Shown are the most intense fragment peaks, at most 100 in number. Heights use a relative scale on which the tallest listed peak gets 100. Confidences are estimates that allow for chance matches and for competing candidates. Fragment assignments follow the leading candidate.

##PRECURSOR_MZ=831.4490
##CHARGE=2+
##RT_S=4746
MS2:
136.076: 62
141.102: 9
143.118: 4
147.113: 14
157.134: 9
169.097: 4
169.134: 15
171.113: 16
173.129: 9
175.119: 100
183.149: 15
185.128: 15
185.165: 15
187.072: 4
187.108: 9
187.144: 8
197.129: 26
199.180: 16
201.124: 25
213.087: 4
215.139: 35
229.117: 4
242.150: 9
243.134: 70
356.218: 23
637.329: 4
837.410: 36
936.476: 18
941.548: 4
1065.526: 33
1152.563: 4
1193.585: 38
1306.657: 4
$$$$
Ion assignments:
- 175.119: y1+
- 243.134: b2+
- 136.076: Imm-Y
- 1193.585: y10+
- 837.410: y7+
- 215.139: a2+
- 1065.526: y9+
- 201.124: int EV-CO
- 356.218: b3+
- 936.476: y8+
- 171.113: int VA
- 242.150: int IQ
- 187.072: int EG
- 1306.657: y11+
- 637.329: y5+
- 143.118: int VA-CO
- 229.117: int EV
Best candidate: IEIIQEVAEGEYLR (0.90)
Modifications: none
Molecular formula: C74H120N18O25
Matched intensity: 73%
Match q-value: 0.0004

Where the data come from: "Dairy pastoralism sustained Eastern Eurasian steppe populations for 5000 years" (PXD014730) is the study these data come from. Sample conditions: organism: Homo sapiens (ancient); material: dental calculus; extract: demineralized, SP3 protein extraction. The proteins underwent trypsin digestion. Acquisition was done on Q Exactive.